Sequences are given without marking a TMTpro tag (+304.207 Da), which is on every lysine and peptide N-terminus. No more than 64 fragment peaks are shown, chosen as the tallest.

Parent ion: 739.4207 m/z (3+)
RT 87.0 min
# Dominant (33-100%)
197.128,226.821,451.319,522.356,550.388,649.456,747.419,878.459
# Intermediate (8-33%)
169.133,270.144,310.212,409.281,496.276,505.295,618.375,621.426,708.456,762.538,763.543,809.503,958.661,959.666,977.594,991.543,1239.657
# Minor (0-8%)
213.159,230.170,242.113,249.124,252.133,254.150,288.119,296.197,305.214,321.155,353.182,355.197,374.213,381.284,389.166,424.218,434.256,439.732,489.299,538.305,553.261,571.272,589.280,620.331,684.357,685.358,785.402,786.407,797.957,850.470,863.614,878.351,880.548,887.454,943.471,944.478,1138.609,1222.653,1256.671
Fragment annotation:
y1 +K 451.319
y2 +A 522.356
y3 +V 621.426
y4 +S 708.456
y5 +T 809.503
y6 +A 880.548
y7 +P 977.594
y7++ 489.299
b1 +E 434.256
b2 +A 505.295
b3 +I 618.375
b4 +E 747.419
b5 +M 878.459
b6 +I 991.543
b7 +F 1138.609
b8 +T 1239.657
a5 850.470
int FT 249.124
int TPA-H2O 252.133
int TPA 270.144
cleaved tag 305.214
Rank 1: EAIEMIFTPATSVAK
Estimated probability: 99%
PTMs: only the fixed ones
Chemical formula: C88[13C]14H168N18[15N]4O29S
Error: -0.8 ppm
Intensity explained: 48%
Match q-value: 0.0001
Source protein: Methyltransferase (Bd0383, Q6MQS7)
Neutral mass: 2215.240 Da
Order taken from the database: none

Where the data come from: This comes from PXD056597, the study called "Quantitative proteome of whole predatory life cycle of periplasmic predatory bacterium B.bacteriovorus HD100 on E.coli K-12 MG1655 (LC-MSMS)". The biological material was derived from Bdellovibrio bacteriovorus HD100. Sample conditions: strain: HD100 and K-12 MG1655; material: cell pellet; genotype: wild type; medium: Ca/HEPES buffer. Digest: trypsin. These spectra were measured on Orbitrap Fusion Lumos.